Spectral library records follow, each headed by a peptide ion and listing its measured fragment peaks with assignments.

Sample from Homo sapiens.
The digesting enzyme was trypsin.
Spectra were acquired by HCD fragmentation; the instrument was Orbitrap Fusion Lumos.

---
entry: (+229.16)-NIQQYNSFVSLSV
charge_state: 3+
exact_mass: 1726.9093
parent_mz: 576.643
mass: [110.071,118.086,120.072,120.080,136.075,141.101,142.170,159.091,159.112,162.365,169.096,170.060,173.128,173.147,178.323,183.115,184.071,187.107,187.316,197.126,201.123,202.082,205.118,207.112,213.086,215.155,219.149,230.170,233.167,235.107,237.166,240.098,247.107,261.089,270.147,278.114,288.155,293.180,301.695,303.145,304.132,313.151,315.165,316.166,330.269,334.176,344.213,347.135,349.150,357.211,358.141,376.275,386.257,403.198,416.231,429.303,433.296,438.742,447.312,448.225,457.297,458.167,463.306,471.352,474.323,475.190,476.179,495.762,496.274,521.759,523.340,530.274,539.280,555.405,557.359,558.373,572.320,581.789,585.355,589.814,590.307,602.381,658.368,685.419,696.386,713.414,743.970,814.444,848.484,859.454,876.476,893.504,990.516,1042.513,1059.539,1077.546,1206.633,1207.590,1224.619,1392.711]
I: [71,221,53,682,553,44,23,82,251,28,50,28,148,30,151,25,39,163,31,31,121,112,653,130,29,53,78,545,32,73,29,72,63,33,46,99,47,156,45,34,53,28,28,131,40,81,392,88,109,178,53,454,50,39,62,130,87,83,100,34,621,39,50,37,328,55,41,52,37,69,31,301,345,42,49,35,83,37,835,77,98,77,37,149,80,1000,41,53,58,75,357,45,187,55,316,314,58,55,90,104]
ann: [null,"y1",null,"immonium F","immonium Y",null,null,null,null,null,null,null,"int SL-28",null,null,null,"int NS-18","y2-18",null,null,"int SL","int NS","y2","int SF-28",null,null,null,"whole tag",null,"int SF",null,null,null,null,"int SLS-18","int YN","int SLS",null,null,null,null,null,null,"int SFV-18",null,"int SFV","b1",null,"int NSF",null,null,null,null,null,null,"a2",null,null,null,null,"b2",null,null,null,null,null,null,null,null,null,null,null,null,null,"a3",null,null,null,"b3",null,null,null,null,"a4","b4-17","b4",null,null,"a5","b5-17","b5",null,"b6",null,"b7-18","b7",null,"b8-17","b8","b10-18"]
Certainty: confident

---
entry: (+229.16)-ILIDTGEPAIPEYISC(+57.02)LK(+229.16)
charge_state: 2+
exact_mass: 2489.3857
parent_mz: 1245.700
mass: [119.083,138.055,143.441,158.126,178.317,178.337,205.757,230.170,282.178,315.259,343.254,376.276,390.168,456.339,469.948,481.731,489.360,569.423,649.393,684.331,684.450,707.080,736.422,784.513,785.495,842.520,849.498,943.566,971.561,1012.559,1111.646,1139.651,1224.744,1236.687,1238.662,1252.733,1519.833]
I: [24,58,32,34,162,188,43,351,41,161,353,202,66,379,37,44,148,267,137,39,539,44,297,56,137,197,138,188,681,112,49,332,66,137,1000,341,259]
ann: [null,null,null,null,null,null,null,"whole tag",null,"a1","b1","y1","int PEY","b2",null,null,"y2","b3","y3",null,"b4",null,"y4",null,"b5","b6","y5","a7","b7",null,null,"b9","a10","parent-18^2","y8","b10","y11"]
Certainty: confident

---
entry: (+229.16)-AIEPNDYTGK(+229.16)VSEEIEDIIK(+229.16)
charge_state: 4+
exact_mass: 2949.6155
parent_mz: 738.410
mass: [110.071,120.080,136.075,159.092,169.097,175.119,178.326,187.107,197.128,201.122,212.102,215.138,217.081,230.170,243.133,245.077,272.122,301.208,305.442,310.102,327.130,346.125,358.163,376.276,414.291,415.289,435.230,489.360,496.288,514.357,514.767,515.345,516.338,521.776,543.334,556.323,557.317,564.303,567.786,571.310,601.394,602.443,615.392,620.843,655.413,659.349,670.380,679.414,699.860,717.471,744.426,747.391,754.426,756.401,760.430,765.910,772.446,774.424,774.928,788.440,791.930,805.937,809.959,810.466,815.465,823.465,823.961,824.462,824.951,830.458,831.475,838.447,841.457,845.980,846.511,848.507,859.476,862.478,867.473,869.457,910.030,918.003,931.998,932.498,958.533,960.067,960.545,982.530,983.023,988.520,996.518,997.021,1030.585,1039.542,1042.549,1053.545,1105.556,1175.095,1175.594,1216.638]
I: [32,79,314,38,31,52,338,31,43,60,37,49,71,407,52,47,43,96,31,33,142,53,69,899,150,50,67,1000,32,51,64,55,70,100,545,36,35,53,40,176,47,203,48,130,40,45,91,39,72,317,39,37,68,405,49,54,38,153,234,40,55,196,35,60,40,32,141,232,76,36,45,34,44,40,162,46,115,61,75,439,53,52,142,214,52,39,134,63,130,43,238,485,43,46,43,44,36,125,429,42]
ann: [null,null,"immonium Y",null,"int VS-18",null,null,"int VS",null,null,"int PN","int IE-28","int SE","whole tag","int IE","int ED",null,"b1",null,null,"int PND","int SEE","int IED","y1","b2","int GK(+229.16)",null,"y2",null,"int GK(+229.16)V",null,null,"int TGK(+229.16)",null,"b3",null,null,null,null,null,null,"y3",null,null,null,null,null,null,null,"y4",null,null,"b5",null,null,"b10-17^2",null,"b10^2","b10^2 iso1",null,null,null,null,null,null,null,"b11^2","b11^2 iso1",null,null,null,null,"a6",null,"y5",null,null,null,"b12^2","b6",null,null,"b13^2","b13^2 iso1",null,null,null,null,null,null,"b14^2","b14^2 iso1",null,null,null,null,null,"b17^2",null,null]
Certainty: confident

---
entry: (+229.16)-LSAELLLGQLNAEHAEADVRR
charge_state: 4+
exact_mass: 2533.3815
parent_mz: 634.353
mass: [110.071,120.080,136.075,159.091,169.060,175.118,178.326,186.087,197.127,199.179,215.647,227.175,230.169,248.181,274.187,299.171,313.154,313.243,343.254,370.256,372.229,376.275,413.263,428.771,430.288,433.298,447.312,463.308,473.326,477.250,487.303,489.359,497.919,501.323,541.772,573.349,577.289,602.368,602.459,616.341,616.830,625.799,630.366,641.387,644.338,665.859,666.363,667.472,673.363,682.340,683.394,690.853,715.454,721.394,722.904,723.403,728.371,742.440,743.450,743.607,745.886,746.375,753.861,754.890,757.416,765.874,766.374,768.447,772.437,772.944,774.395,774.882,783.393,788.427,797.432,799.406,816.437,828.538,830.931,831.426,838.523,839.936,840.437,856.534,856.723,870.498,896.476,936.470,950.441,951.419,953.497,954.489,969.611,1022.509,1026.640,1072.563,1093.518,1136.510,1249.589,1391.670]
I: [87,129,80,25,28,210,87,58,24,48,80,23,141,22,35,66,22,20,40,19,27,174,39,40,193,19,68,21,33,88,23,82,42,112,45,22,80,81,24,68,44,46,940,20,32,35,66,25,38,41,24,231,69,28,42,43,27,25,1000,25,21,111,21,104,67,45,68,21,20,22,60,169,898,21,23,41,34,36,23,78,22,401,477,525,20,29,88,46,31,21,46,25,38,22,24,62,20,67,30,22]
ann: ["immonium H",null,null,null,null,"y1",null,"int GQ",null,"int LL-28","y3^2","int LL","whole tag",null,null,"int LGQ",null,null,"b1",null,null,null,"y3-17",null,"b2",null,null,null,"a3","y8^2",null,null,null,"b3","y9^2",null,"y10^2","a4",null,null,null,"y11-17^2","b4",null,null,null,null,null,null,"y12-17^2",null,"y12^2","a5",null,null,null,"y6-17",null,"b5",null,null,"y13-17^2",null,"y13^2",null,null,null,null,null,null,"y14-18^2","y14-17^2","y14^2",null,null,"y7-17","y7","a6","y15-18^2","y15-17^2","b6-18","y15^2","y15^2 iso1","b6",null,null,"y16^2","y8-17",null,null,"y8",null,"b7",null,"b8",null,null,null,null,null]
Certainty: confident

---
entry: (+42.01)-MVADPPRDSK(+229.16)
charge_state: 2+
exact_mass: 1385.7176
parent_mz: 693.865
mass: [178.316,178.336,230.170,273.127,286.139,351.214,367.722,376.276,407.735,416.248,455.768,456.261,463.307,464.272,464.774,466.240,489.359,513.775,571.283,578.333,754.392,756.400,770.413,771.416,774.422,814.458,911.513,928.539,1229.601,1231.611]
I: [19,34,51,22,15,10,28,17,43,21,27,110,41,12,1000,18,15,11,25,33,17,16,10,75,56,21,39,36,19,18]
ann: [null,null,"whole tag","b2","int VAD","int PPR",null,"y1","y5-17^2","y5^2","y6-18^2","y6-17^2","y2",null,"y6^2","int DPPR",null,"y7-17^2",null,"y3",null,null,null,null,null,"y5-17","y6-17","y6",null,null]
Certainty: confident